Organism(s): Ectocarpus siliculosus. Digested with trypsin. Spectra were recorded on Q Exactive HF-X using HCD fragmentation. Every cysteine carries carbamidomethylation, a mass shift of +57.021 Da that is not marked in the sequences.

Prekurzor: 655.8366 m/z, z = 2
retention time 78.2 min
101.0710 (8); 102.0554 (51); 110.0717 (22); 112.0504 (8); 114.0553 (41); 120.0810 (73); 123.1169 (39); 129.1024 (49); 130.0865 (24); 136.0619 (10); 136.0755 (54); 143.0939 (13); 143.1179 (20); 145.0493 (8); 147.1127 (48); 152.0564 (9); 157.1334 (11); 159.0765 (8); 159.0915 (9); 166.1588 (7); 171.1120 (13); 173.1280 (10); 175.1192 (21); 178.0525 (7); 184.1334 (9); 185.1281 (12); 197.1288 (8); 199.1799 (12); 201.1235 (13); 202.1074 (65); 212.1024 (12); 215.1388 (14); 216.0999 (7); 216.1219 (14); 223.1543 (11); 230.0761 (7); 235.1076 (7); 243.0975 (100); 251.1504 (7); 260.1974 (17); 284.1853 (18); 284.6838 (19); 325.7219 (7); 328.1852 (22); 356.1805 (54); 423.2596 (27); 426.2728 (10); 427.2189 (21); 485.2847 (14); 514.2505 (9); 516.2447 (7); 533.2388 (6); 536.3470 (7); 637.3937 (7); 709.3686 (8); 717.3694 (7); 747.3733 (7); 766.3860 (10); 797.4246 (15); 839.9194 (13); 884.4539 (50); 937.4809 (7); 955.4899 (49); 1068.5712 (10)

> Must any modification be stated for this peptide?
Yes, the following: acetylation on the N-terminus.

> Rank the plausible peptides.
  [+42.0106]-AELASCTIYIK (99%)

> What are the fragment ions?
imm. E 102.0554
b1 114.0553
y1-H2O 129.1024
y1-NH3 130.0865
imm. Y 136.0755
y1 147.1127
internal LA-CO 157.1334
internal AS 159.0765
internal LA 185.1281
internal TI-H2O 197.1288
internal TI 215.1388
b2 243.0975
y2 260.1974
a3 328.1852
b3 356.1805
y3 423.2596
b4 427.2189
b5 514.2505
y4 536.3470
y5 637.3937
y6 797.4246
y7 884.4539
y8-H2O 937.4809
y8 955.4899
y9 1068.5712

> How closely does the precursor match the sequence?
The calculated m/z comes out at 655.8367, for an error of -0.1 ppm.

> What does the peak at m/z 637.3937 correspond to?
m/z 637.3937 is y5: the last 5 residues (TIYIK), charge 1+.

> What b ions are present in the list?
b1, b2, b3, b4 and b5.

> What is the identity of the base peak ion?
m/z 243.0975 corresponds to b2, i.e. the first 2 residues (AE), charge 1+.